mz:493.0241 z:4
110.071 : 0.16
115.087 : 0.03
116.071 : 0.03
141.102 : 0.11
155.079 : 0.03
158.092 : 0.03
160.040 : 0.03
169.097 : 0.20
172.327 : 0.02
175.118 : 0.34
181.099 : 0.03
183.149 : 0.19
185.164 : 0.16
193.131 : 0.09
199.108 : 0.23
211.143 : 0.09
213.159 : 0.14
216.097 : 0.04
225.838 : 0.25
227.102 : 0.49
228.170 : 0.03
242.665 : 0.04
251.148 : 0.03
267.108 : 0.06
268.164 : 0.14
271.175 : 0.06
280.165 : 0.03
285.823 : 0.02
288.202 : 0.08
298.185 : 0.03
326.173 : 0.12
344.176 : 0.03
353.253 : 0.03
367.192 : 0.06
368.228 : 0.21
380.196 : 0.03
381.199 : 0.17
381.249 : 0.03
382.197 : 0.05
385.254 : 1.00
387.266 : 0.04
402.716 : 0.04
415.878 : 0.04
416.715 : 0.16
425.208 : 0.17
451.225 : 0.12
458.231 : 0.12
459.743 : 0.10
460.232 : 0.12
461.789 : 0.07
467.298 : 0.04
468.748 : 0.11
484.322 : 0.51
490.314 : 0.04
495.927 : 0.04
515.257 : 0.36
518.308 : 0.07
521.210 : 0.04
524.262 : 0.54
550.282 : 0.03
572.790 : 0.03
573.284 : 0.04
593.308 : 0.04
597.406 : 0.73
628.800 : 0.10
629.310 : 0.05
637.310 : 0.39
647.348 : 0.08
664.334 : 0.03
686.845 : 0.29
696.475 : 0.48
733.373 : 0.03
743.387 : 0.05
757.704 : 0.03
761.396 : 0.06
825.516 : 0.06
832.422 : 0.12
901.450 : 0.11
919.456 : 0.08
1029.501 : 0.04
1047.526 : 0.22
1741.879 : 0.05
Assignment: PAVIHENASQPEVLVPIR (high)
Mods: none; Monoisotopic mass: 1968.0793 Da; Mass error: -6.1 ppm; Cleavages seen: 16 of 17; Cleavage: one end was not made by the enzyme; Order taken from the database: P1-A2
Matched peaks: 110.071 (imm H), 141.102 (a_2), 158.092 (y_1-NH3), 169.097 (b_2), 175.118 (y_1), 183.149 (int. PI-CO), 185.164 (int. VI-CO), 193.131 (y_3^2+), 199.108 (int. PE-CO), 211.143 (int. PI), 213.159 (int. VI), 216.097 (int. SQ), 227.102 (int. PE), 242.665 (y_4^2+), 251.148 (int. IH), 267.108 (int. HE), 268.164 (b_3), 271.175 (y_2-NH3), 288.202 (y_2), 326.173 (int. PEV), 353.253 (a_4), 368.228 (y_3-NH3), 381.199 (b_7^2+), 381.249 (b_4), 385.254 (y_3), 416.715 (b_8^2+), 451.225 (b_9-H2O^2+), 460.232 (b_9^2+), 461.789 (y_8^2+), 467.298 (y_4-NH3), 484.322 (y_4), 490.314 (a_5), 515.257 (b_10-H2O^2+), 518.308 (b_5), 524.262 (b_10^2+), 572.790 (b_11^2+), 597.406 (y_5), 628.800 (b_12-NH3^2+), 637.310 (b_12^2+), 647.348 (b_6), 686.845 (b_13^2+), 696.475 (y_6), 743.387 (b_14^2+), 761.396 (b_7), 825.516 (y_7), 832.422 (b_8), 901.450 (b_9-H2O), 919.456 (b_9), 1029.501 (b_10-H2O), 1047.526 (b_10)

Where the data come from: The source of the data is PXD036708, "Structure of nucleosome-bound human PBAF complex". The sample analysed here came from Homo sapiens. The sample: strain: Expi293F; material: purified recombinant PBAF complex bound to acetylated nucleosome; treatment: DSS cross-linking with ADP-BeF3. The protease used was trypsin. Spectra were recorded on Q Exactive using HCD fragmentation.